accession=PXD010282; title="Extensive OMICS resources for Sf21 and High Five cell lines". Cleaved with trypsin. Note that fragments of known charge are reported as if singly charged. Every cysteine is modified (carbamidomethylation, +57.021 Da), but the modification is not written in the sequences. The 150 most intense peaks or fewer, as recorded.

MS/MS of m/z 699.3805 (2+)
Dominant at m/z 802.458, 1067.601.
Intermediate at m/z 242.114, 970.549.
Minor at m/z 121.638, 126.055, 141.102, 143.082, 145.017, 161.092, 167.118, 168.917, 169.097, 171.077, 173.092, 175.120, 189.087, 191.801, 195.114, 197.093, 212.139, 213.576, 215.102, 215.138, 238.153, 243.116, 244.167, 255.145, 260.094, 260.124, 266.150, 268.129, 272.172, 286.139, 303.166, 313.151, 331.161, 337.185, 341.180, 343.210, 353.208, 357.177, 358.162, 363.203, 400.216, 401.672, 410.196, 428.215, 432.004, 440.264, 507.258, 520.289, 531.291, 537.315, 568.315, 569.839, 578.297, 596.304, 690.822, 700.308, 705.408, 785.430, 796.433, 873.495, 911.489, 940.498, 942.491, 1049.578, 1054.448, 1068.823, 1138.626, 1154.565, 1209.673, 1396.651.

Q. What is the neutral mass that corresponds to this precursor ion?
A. 1396.746 Da. Working: subtract the proton mass 1.00728 from the m/z, then multiply by 2.

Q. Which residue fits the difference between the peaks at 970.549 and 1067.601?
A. Observed difference: 97.052. Matching residue: proline (P). Residue mass: 97.053.

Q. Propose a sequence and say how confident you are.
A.
* STAAPPAPPAPPAPR, very strong

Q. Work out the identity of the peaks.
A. [(175.120, "y1"), (272.172, "y2"), (343.210, "y3"), (440.264, "y4"), (537.315, "y5"), (705.408, "y7"), (353.208, "y7 2+"), (802.458, "y8"), (873.495, "y9"), (970.549, "y10"), (1067.601, "y11"), (1209.673, "y13"), (189.087, "b2"), (260.124, "b3"), (331.161, "b4"), (428.215, "b5"), (596.304, "b7"), (255.145, "y2-NH3"), (520.289, "y5-NH3"), (785.430, "y8-NH3"), (171.077, "b2-H2O"), (242.114, "b3-H2O"), (313.151, "b4-H2O"), (507.258, "b6-H2O"), (578.297, "b7-H2O"), (940.498, "b11-H2O"), (161.092, "a2"), (303.166, "a4"), (400.216, "a5"), (141.102, "internal AP-CO"), (143.082, "internal AA"), (167.118, "internal PP-CO"), (169.097, "internal AP"), (173.092, "internal TA"), (195.114, "internal PP"), (266.150, "internal APP"), (337.185, "internal AAPP"), (341.180, "internal TAAP"), (363.203, "internal PPAP"), (531.291, "internal PPAPPA"), (243.116, "b3-H2O isotope")]

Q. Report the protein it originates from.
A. Transcriptional repressor p66-alpha-like (LOC113506359, A0A7E5WXV9, Trichoplusia ni), residues 509 to 523 (shared; other genes: 1).

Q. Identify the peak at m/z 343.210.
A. Ion: y3. m/z: 343.210. Corresponds to the last 3 residues (APR), charge 1+.

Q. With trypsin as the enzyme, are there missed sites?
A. No site was missed.

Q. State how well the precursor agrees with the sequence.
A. The computed m/z is 699.3804; the error is therefore +0.1 ppm.